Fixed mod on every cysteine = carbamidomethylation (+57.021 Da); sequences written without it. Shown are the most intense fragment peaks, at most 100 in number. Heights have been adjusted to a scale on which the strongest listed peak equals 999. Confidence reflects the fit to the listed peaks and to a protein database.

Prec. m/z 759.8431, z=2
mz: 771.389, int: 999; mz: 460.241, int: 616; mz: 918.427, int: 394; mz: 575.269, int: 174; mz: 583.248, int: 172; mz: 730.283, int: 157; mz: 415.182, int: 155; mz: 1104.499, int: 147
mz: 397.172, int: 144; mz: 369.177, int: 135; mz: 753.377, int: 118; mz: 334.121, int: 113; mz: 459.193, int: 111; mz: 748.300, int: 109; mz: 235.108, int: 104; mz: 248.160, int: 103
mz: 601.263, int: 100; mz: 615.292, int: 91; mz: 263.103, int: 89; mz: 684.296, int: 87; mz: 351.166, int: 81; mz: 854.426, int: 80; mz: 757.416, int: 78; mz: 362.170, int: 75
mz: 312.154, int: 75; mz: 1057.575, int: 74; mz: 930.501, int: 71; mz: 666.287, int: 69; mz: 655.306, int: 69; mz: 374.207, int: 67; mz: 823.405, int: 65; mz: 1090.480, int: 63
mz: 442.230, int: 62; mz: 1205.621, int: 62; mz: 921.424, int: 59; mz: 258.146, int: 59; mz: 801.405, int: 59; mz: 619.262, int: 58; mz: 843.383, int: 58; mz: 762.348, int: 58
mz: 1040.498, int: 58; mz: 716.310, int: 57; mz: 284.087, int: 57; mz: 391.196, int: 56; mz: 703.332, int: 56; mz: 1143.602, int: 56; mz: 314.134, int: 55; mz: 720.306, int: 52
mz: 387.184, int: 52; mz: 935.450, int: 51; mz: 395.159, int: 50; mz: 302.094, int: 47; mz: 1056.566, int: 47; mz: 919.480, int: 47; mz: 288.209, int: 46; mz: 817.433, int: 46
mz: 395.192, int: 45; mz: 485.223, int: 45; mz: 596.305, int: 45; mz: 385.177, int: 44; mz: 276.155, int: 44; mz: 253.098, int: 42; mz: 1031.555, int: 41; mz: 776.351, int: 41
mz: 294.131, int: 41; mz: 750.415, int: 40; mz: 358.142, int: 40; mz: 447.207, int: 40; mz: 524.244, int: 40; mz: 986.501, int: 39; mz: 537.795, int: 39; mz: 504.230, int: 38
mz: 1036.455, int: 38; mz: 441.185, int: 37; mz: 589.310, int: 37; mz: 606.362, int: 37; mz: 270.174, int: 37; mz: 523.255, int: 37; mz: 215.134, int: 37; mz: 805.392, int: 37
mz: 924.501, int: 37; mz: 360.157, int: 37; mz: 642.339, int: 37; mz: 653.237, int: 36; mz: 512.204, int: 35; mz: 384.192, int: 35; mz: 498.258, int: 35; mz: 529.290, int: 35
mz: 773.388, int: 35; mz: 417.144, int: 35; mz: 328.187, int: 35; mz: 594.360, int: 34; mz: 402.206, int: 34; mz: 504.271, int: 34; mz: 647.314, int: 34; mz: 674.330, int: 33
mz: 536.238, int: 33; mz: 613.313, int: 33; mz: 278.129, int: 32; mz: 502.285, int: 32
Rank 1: EN(deam)GLWM(ox)PVDPDTK (0.95)
Chemical formula: C66H99N15O24S
Precursor error: +0.6 ppm
Bonds covered: 8 of 12
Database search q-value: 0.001
Neutral mass: 1517.672 Da
Order not fixed by the main ion series: E1-G3, P10-D11, T12-K13
Fragment assignments:
ion	m/z
y7+	771.389
y4+	460.241
y8+	918.427
y5+	575.269
b5-H2O+	583.248
b6-H2O+	730.283
b4+	415.182
y9+	1104.499
b4-H2O+	397.172
y7-H2O+	753.377
int WM(ox)	334.121
int M(ox)PVD	459.193
b6+	748.300
y2+	248.160
b5+	601.263
b6-CH4SO+	684.296
y8-CH4SO+	854.426
int PVD	312.154
y4-H2O+	442.230
b3-H2O+	284.087
int PDT	314.134
a6+	720.306
b3+	302.094
int LWM(ox)	447.207
int GLWM(ox)	504.230
y6+	674.330

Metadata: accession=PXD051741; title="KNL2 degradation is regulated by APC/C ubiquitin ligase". The sample was taken from Arabidopsis thaliana. Sample conditions: extract: IgG bead affinity purification, in-gel tryptic digest. The peptides come from proteins digested with trypsin. The spectra were recorded on maXis.